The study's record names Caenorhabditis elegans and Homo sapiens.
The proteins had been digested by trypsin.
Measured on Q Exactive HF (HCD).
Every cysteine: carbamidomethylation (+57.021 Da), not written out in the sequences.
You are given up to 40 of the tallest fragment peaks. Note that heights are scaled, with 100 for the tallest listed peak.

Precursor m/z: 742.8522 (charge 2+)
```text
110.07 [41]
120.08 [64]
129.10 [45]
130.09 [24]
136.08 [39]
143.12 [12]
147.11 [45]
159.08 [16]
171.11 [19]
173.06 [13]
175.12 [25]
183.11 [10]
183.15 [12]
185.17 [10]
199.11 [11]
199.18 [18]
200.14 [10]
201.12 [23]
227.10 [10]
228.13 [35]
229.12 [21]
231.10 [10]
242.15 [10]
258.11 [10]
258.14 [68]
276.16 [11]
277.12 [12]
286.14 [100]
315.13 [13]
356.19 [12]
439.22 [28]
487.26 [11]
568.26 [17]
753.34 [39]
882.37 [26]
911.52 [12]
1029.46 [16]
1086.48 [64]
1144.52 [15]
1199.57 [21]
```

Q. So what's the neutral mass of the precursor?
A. 1483.690 Da, i.e. (m/z − 1.00728) × 2.

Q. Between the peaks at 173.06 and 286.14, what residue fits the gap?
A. gap=113.08; residue=leucine or isoleucine (L/I); residue mass=113.08

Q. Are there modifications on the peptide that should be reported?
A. The answer is no.

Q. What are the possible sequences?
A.
  DGILGFEGQEYEK - 0.99

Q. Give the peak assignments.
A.
286.14	b3
258.14	a3
1086.48	y9
120.08	imm. F
147.11	y1
129.10	y1-H2O
753.34	y6
136.08	imm. Y
439.22	y3
130.09	y1-NH3
1199.57	y10
171.11	int. GI
568.26	y4
1029.46	y8
173.06	b2
315.13	int. EGQ
277.12	int. FE
143.12	int. GI-CO
276.16	y2
258.11	int. QE

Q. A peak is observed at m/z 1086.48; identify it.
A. You are looking at y9 at m/z 1086.48, which corresponds to the last 9 residues (GFEGQEYEK), charge 1+.

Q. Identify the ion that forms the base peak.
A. The ion observed at m/z 286.14 is b3. It represents the first 3 residues (DGI), charge 1+.

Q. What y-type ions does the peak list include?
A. y1, y2, y3, y4, y6, y8, y9 and y10.

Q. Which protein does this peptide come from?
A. Calx-beta domain-containing protein (ncx-3, G5ECW0, Caenorhabditis elegans), residues 524 to 536.